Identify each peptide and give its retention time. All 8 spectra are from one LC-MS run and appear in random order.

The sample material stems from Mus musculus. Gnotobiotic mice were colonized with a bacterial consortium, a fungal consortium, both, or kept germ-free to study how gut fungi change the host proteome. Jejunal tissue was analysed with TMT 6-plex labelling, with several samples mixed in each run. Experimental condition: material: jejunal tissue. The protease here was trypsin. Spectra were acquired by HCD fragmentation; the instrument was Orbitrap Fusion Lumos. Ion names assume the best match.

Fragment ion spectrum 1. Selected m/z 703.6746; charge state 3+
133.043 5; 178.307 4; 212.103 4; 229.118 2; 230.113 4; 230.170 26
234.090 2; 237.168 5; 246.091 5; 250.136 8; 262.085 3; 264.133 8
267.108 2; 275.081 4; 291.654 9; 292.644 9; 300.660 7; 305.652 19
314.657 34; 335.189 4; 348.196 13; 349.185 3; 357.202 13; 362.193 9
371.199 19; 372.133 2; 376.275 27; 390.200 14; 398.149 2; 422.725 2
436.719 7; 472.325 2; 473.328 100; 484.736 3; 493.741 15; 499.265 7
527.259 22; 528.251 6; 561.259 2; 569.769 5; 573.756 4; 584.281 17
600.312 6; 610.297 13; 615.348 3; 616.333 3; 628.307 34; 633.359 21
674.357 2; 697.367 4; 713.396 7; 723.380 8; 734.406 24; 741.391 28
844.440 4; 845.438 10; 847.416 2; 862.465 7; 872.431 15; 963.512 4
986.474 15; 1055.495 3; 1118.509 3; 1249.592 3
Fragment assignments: {"imm(C(cam))": 133.04, "internal TQ-H2O": 212.10, "internal TQ": 230.11, "whole tag": 230.17, "internal C[Carbamidomethyl]T-CO": 234.09, "y2^2": 237.17, "internal MN": 246.09, "internal C[Carbamidomethyl]T": 262.09, "b2^2": 264.13, "internal NC[Carbamidomethyl]": 275.08, "b3-H2O^2": 305.65, "b3^2": 314.66, "b4-H2O^2": 362.19, "b4^2": 371.20, "y1": 376.28, "b1": 390.20, "b5^2": 436.72, "y2": 473.33, "b6-H2O^2": 484.74, "b6^2": 493.74, "a2": 499.27, "b2": 527.26, "b7^2": 573.76, "a3": 600.31, "b3-H2O": 610.30, "y3-H2O": 615.35, "y3-NH3": 616.33, "b3": 628.31, "y3": 633.36, "a4": 713.40, "b4-H2O": 723.38, "y4": 734.41, "b4": 741.39, "a5": 844.44, "y5-NH3": 845.44, "y5": 862.47, "b5": 872.43, "y6": 963.51, "b6": 986.47}
Proposed peptide: [TMT6plex]-C[Carbamidomethyl]HTIMNC[Carbamidomethyl]TQTC[Carbamidomethyl]PK[TMT6plex] (confident, 99%)
RT (min): 36.6

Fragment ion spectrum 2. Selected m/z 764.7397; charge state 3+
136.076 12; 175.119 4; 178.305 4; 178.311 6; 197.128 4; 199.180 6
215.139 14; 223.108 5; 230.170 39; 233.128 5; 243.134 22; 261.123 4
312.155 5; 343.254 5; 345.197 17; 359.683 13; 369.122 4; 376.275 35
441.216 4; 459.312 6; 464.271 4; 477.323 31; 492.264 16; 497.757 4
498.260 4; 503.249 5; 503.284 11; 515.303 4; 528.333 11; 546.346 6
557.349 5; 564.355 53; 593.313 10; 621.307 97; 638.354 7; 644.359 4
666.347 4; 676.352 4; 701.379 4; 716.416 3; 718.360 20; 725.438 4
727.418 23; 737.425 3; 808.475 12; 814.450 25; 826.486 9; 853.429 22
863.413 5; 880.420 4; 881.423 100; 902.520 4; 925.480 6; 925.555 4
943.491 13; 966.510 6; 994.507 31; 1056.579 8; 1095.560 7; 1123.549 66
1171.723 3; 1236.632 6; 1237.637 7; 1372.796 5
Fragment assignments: {"imm(Y)": 136.08, "internal LE-CO": 215.14, "whole tag": 230.17, "internal PY-CO": 233.13, "internal LE": 243.13, "internal PY": 261.12, "b1": 345.20, "y1": 376.28, "y2-H2O": 459.31, "a2": 464.27, "y2": 477.32, "b2": 492.26, "internal EPYL": 503.25, "y3-H2O": 546.35, "y3": 564.36, "a3": 593.31, "b3": 621.31, "b4": 718.36, "y4": 727.42, "y5": 814.45, "a5": 853.43, "b5-H2O": 863.41, "b5": 881.42, "y6-H2O": 925.48, "y6": 943.49, "a6": 966.51, "b6": 994.51, "y7": 1056.58, "a7": 1095.56, "b7": 1123.55, "b8": 1236.63, "b8+i": 1237.64}
Proposed peptide: [TMT6plex]-DFEPYLEILESYSTK[TMT6plex] (confident, 99%)
RT (min): 127.2

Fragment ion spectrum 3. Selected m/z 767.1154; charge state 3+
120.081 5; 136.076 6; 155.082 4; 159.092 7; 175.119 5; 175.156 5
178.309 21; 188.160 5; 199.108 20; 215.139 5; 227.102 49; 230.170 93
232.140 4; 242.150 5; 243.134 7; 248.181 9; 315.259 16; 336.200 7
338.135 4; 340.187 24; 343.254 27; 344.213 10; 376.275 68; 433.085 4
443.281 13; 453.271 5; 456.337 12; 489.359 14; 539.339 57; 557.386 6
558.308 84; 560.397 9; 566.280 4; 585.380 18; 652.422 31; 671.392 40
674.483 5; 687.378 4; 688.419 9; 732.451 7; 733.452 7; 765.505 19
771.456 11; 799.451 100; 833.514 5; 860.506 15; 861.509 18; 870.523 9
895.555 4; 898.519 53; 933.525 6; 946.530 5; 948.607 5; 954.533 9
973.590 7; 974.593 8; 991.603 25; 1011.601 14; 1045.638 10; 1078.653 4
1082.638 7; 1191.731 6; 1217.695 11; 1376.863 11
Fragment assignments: {"imm(Y)": 136.08, "internal PE-CO": 199.11, "internal EL-CO": 215.14, "internal PE": 227.10, "whole tag": 230.17, "internal LQ": 242.15, "internal EL": 243.13, "internal PEL": 340.19, "b1": 344.21, "y1": 376.28, "b2": 443.28, "internal PELL": 453.27, "y2": 539.34, "b3": 558.31, "internal PEPEL": 566.28, "y3": 652.42, "b4": 671.39, "y4": 765.51, "a5": 771.46, "b5": 799.45, "a6": 870.52, "b6": 898.52, "y6-H2O": 973.59, "y6": 991.60, "b7": 1011.60, "b8": 1082.64, "y8": 1217.70}
Proposed peptide: [TMT6plex]-NVDLQVLAPEPELLYK[TMT6plex] (confident, 99%)
RT (min): 120.7

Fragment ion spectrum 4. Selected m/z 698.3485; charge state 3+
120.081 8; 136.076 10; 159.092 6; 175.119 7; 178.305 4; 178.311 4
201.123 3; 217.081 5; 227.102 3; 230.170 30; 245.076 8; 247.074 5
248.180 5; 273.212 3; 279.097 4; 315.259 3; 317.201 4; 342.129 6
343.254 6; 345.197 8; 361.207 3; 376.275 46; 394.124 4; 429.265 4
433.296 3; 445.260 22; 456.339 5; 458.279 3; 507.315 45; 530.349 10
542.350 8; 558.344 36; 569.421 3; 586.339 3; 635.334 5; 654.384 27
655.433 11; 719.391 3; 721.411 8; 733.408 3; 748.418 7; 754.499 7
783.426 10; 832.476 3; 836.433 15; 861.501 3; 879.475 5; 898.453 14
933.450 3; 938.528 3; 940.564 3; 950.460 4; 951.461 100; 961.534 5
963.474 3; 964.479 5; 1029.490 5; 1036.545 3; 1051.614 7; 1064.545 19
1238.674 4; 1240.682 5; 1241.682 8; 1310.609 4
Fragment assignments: {"imm(F)": 120.08, "imm(Y)": 136.08, "internal DE-CO": 217.08, "whole tag": 230.17, "internal DE": 245.08, "internal MD": 247.07, "internal YD": 279.10, "b1": 317.20, "y1": 376.28, "internal YDD": 394.12, "b2": 445.26, "y2": 507.32, "a3": 530.35, "b3": 558.34, "y3": 654.38, "b4": 721.41, "y4": 783.43, "b5": 836.43, "y5": 898.45, "b6-H2O": 933.45, "b6": 951.46, "y6": 1029.49, "a7": 1036.55, "b7": 1064.55, "b9": 1310.61}
Proposed peptide: [TMT6plex]-SQLYDDLMDEFMK[TMT6plex] (confident, 99%)
RT (min): 124.1

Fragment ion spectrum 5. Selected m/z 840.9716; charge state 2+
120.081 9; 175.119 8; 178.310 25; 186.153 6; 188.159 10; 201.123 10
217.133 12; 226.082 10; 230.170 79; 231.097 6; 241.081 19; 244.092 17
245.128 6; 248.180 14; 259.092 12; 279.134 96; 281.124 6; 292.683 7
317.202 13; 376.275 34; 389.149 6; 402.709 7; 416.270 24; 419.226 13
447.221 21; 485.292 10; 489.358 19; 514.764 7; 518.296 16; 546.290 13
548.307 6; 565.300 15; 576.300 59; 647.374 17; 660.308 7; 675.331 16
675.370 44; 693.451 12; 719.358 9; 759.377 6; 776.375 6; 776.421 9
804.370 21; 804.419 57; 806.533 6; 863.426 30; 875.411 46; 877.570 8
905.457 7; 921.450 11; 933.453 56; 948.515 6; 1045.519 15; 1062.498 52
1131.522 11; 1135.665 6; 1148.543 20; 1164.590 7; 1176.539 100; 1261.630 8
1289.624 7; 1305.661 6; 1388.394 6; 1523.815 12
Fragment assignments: {"imm(F)": 120.08, "whole tag": 230.17, "y1": 376.28, "internal C[Carbamidomethyl]VE": 389.15, "a2": 419.23, "b2": 447.22, "y2": 489.36, "a3": 518.30, "b3": 546.29, "b4": 675.33, "y4": 693.45, "a5": 776.38, "b5": 804.37, "y5": 806.53, "b6": 875.41, "y6": 877.57, "b8": 1045.52, "y8": 1135.67, "b10": 1305.66}
Proposed peptide: [TMT6plex]-GC[Carbamidomethyl]VEEALGFLK[TMT6plex] (confident, 99%)
RT (min): 109.1

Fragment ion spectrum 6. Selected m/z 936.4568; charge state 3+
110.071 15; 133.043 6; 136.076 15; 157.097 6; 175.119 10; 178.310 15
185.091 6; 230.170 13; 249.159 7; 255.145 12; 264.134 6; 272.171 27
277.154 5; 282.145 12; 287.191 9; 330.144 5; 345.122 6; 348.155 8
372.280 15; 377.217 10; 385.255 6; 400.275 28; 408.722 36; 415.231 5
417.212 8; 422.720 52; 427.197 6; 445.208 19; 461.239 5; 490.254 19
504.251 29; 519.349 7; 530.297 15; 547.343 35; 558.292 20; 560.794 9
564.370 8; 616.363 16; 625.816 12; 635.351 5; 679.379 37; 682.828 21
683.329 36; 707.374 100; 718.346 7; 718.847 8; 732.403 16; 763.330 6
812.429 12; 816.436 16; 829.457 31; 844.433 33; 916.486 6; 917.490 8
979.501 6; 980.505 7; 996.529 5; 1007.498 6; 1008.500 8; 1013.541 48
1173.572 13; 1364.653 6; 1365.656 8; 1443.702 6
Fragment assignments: {"imm(H)": 110.07, "imm(C(cam))": 133.04, "imm(Y)": 136.08, "internal PS-CO": 157.10, "y1": 175.12, "internal PS": 185.09, "whole tag": 230.17, "internal YL-CO": 249.16, "y2-NH3": 255.15, "internal PSP-H2O": 264.13, "y2": 272.17, "internal YL": 277.15, "internal PSP": 282.15, "b1": 287.19, "internal PSY-H2O": 330.14, "internal C[Carbamidomethyl]PS": 345.12, "internal PSY": 348.16, "a2": 372.28, "y3": 385.26, "b2": 400.28, "y7^2": 415.23, "b5^2": 422.72, "internal PPSY": 445.21, "internal PSYI": 461.24, "b6^2": 504.25, "a3": 519.35, "b3": 547.34, "internal PPSYI": 558.29, "b7^2": 560.79, "y5": 635.35, "a4": 679.38, "b9^2": 682.83, "b4": 707.37, "b10^2": 718.35, "b10^2+i": 718.85, "y6": 732.40, "y7-NH3": 812.43, "a5": 816.44, "y7": 829.46, "b5": 844.43, "y8": 916.49, "a6": 979.50, "b6": 1007.50, "y9": 1013.54, "y10": 1173.57, "b9": 1364.65, "b9+i": 1365.66, "y13": 1443.70}
Proposed peptide: [TMT6plex]-GIFC[Carbamidomethyl]HYLEDAAQC[Carbamidomethyl]PSPPSYIPR (confident, 99%)
RT (min): 101.5

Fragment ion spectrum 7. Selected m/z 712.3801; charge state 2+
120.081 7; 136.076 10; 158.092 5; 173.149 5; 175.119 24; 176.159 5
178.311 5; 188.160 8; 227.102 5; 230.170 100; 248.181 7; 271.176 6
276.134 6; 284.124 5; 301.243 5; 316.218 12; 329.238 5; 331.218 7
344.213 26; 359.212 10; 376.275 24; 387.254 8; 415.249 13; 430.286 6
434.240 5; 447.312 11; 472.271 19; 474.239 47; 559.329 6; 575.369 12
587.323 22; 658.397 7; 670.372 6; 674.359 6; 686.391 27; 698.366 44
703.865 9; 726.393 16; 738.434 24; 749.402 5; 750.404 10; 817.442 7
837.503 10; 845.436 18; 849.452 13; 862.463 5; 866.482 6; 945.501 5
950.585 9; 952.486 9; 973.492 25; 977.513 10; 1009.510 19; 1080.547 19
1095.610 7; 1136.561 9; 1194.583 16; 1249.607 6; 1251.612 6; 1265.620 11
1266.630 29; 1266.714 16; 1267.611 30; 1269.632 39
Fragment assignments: {"imm(F)": 120.08, "imm(Y)": 136.08, "y1-NH3": 158.09, "y1": 175.12, "whole tag": 230.17, "y2-NH3": 271.18, "internal GPE": 284.12, "a1": 316.22, "b1": 344.21, "a2": 387.25, "b2": 415.25, "y3-NH3": 434.24, "b3": 472.27, "a5": 670.37, "b5": 698.37, "precursor-NH3^2": 703.87, "y5": 726.39, "a6": 817.44, "b6": 845.44, "a7": 945.50, "y7": 952.49, "b7": 973.49, "y8": 1009.51, "y9": 1080.55, "b8": 1136.56}
Proposed peptide: [TMT6plex]-NAGPEFQYIR (confident, 99%)
Further peaks fit a co-eluting peptide: [TMT6plex]-EDLVYQAK[TMT6plex], charge 2, m/z 712.41; its peaks: y1 376.28, y2 447.31, b2 474.24, y3 575.37, b3 587.32, b4 686.39, y4 738.43, y5 837.50, b5 849.45, y6 950.59, b6 977.51
RT (min): 64.9

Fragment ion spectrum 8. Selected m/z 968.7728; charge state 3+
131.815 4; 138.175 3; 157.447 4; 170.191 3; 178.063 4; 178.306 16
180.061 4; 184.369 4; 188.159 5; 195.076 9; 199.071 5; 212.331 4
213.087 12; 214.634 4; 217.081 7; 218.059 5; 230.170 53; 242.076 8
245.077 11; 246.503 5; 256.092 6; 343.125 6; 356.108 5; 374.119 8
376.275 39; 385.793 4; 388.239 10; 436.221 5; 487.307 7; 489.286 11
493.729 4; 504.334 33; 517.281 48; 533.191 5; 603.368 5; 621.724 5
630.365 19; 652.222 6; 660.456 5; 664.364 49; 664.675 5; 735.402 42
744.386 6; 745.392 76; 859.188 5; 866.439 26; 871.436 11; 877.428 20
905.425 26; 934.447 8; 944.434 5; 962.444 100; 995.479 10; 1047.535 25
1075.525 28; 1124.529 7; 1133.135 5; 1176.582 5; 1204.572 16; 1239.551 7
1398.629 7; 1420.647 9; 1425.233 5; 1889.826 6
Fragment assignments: {"internal TD-H2O": 199.07, "internal TD": 217.08, "internal C[Carbamidomethyl]G": 218.06, "whole tag": 230.17, "internal DE": 245.08, "internal DEE-H2O": 356.11, "internal DEE": 374.12, "y1": 376.28, "b2": 388.24, "y2-NH3": 487.31, "a3": 489.29, "y2": 504.33, "b3": 517.28, "b4": 630.37, "y3": 664.36, "y4": 735.40, "b5": 745.39, "y5": 866.44, "a6": 877.43, "b6": 905.43, "a7": 934.45, "b7-H2O": 944.43, "b7": 962.44, "y6": 995.48, "a8": 1047.54, "b8": 1075.53, "y7": 1124.53, "a9": 1176.58, "b9": 1204.57, "y8": 1239.55, "b11": 1420.65}
Proposed peptide: [TMT6plex]-GTELDC[Carbamidomethyl]GIETDSGTDEEMAC[Carbamidomethyl]QK[TMT6plex] (confident, 99%)
RT (min): 75.2